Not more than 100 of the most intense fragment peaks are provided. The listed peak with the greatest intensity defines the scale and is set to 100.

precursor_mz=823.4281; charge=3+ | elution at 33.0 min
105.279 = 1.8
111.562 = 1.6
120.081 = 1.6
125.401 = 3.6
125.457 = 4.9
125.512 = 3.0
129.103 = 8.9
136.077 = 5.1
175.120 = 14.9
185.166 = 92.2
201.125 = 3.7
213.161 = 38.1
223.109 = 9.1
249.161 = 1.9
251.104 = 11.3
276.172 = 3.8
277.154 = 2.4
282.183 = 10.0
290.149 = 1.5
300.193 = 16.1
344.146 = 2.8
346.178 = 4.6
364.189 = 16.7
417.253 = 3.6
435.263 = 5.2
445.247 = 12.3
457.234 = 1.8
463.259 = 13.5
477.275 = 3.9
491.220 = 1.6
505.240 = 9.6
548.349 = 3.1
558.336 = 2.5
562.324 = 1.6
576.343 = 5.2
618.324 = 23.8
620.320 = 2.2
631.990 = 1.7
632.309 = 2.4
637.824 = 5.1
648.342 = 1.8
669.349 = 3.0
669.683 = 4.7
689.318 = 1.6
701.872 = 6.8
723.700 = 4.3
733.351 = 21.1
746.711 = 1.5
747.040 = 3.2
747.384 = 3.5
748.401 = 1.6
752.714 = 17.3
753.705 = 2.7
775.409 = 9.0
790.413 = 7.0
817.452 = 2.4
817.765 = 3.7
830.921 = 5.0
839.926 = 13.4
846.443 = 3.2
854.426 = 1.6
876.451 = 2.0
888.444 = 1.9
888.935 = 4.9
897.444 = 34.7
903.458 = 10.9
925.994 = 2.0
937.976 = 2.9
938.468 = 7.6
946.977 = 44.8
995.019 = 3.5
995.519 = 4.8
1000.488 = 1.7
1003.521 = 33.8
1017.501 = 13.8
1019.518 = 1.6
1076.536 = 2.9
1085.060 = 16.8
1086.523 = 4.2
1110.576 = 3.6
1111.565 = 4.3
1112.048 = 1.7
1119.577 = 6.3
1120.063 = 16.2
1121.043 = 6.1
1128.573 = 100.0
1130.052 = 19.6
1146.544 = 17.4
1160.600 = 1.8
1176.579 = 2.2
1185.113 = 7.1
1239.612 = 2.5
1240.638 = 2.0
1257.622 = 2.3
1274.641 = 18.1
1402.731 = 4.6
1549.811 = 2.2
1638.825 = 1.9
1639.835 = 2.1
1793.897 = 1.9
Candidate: VISYLVDEFKKENGIDLSQDR (prob. 99%)
Modified residues: none
Formula: C109H174N28O37
Theoretical neutral mass: 2467.2595 Da
Precursor mass error: +1.2 ppm
Bond coverage: 19 of 20
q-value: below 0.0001
Annotation: 120.08 imm(F); 136.08 imm(Y); 175.12 y1; 185.17 a2; 201.13 int(IS); 213.16 b2; 223.11 int(SY-CO); 249.16 int(YL-CO); 251.10 int(SY); 276.17 int(FK); 277.15 int(YL); 282.18 b3-H2O; 290.15 y2; 300.19 b3; 344.15 int(VDE); 346.18 int(ISY-H2O); 364.19 int(ISY); 435.26 a4; 445.25 b4-H2O; 457.23 int(LVDE); 463.26 b4; 477.28 int(ISYL); 491.22 int(VDEF); 505.24 y4; 548.35 a5; 558.34 b5-H2O; 576.34 b5; 618.32 y5; 637.82 y11++; 701.87 y12++; 723.70 y18+++; 733.35 y6; 752.71 y19+++; 775.41 y13++; 790.41 y20+++; 830.92 y14-H2O++; 839.93 y14++; 846.44 y7; 888.44 y15-H2O++; 888.94 y15-NH3++; 897.44 y15++; 903.46 y8; 925.99 b16++; 937.98 y16-H2O++; 938.47 y16-NH3++; 946.98 y16++; 1003.52 y17++; 1017.50 y9; 1076.54 y18-NH3++; 1085.06 y18++; 1120.06 y19-NH3++; 1128.57 y19++; 1146.54 y10; 1185.11 y20++; 1257.62 y11-NH3; 1274.64 y11; 1402.73 y12; 1549.81 y13

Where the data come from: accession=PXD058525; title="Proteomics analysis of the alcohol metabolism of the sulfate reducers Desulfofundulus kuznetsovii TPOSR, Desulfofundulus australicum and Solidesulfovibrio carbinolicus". Sample conditions: material: cells; genotype: wild type; treatment: electron donor: methanol; dose: 20 mM; medium: sulfate basal medium with cobalt and vitamin B12; time: mid-exponential phase. The sample was digested using trypsin. Instrument and fragmentation method: Orbitrap Exploris 480, HCD.